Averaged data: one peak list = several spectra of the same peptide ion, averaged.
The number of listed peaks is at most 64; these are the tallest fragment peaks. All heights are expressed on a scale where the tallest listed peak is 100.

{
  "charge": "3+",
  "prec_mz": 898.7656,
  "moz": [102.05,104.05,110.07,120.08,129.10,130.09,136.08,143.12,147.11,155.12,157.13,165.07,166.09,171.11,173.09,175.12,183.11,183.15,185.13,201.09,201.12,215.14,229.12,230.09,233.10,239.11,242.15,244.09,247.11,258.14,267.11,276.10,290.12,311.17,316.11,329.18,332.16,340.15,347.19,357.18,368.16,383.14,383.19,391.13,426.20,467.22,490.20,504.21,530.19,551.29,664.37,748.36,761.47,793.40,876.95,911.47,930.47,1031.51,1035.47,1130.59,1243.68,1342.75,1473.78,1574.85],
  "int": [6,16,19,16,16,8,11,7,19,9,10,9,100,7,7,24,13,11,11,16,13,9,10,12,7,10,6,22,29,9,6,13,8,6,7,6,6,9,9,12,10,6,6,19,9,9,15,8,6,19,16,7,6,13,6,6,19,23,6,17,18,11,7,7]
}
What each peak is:
ion	m/z
y1 +K	147.11
y3 +AE	347.19
y5 +GF	551.29
y6 +I	664.37
y7 +E	793.40
y8 +H	930.47
y9 +T	1031.51
y10 +V	1130.59
y11 +I	1243.68
y12 +V	1342.75
y13 +M	1473.78
y14 +T	1574.85
b2 +VM[Oxidation]	247.11
b4 +QD	490.20
y1-H2O	129.10
y1-NH3	130.09
y2-H2O	258.14
y3-H2O	329.18
b2-CH4SO	183.11
b3-CH4SO	311.17
b4-CH4SO	426.20
int. GMT	290.12
int. EEG	316.11
int. TMV	332.16
int. QDL	357.18
int. THE	368.16
int. M[Oxidation]QD	391.13
int. VTHE	467.22
int. M[Oxidation]QDL	504.21
immonium E	102.05
immonium M	104.05
immonium H	110.07
immonium F	120.08
Ranked matches:
- VM[Oxidation]QDLAEEGMTMVIVTHEIGFAEK | 99%
Molecular formula: C116H188N28O39S3
Backbone bonds with an ion: 14 of 23
From protein: Glutamine transport ATP-binding protein GlnQ (glnQ, P10346)
Location: 178-201
Order not fixed by the main ion series: V1-M2, Q3-D4, L5-M10, G20-F21, A22-E23

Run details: This one is from Escherichia coli. MS2 fragmentation method: HCD.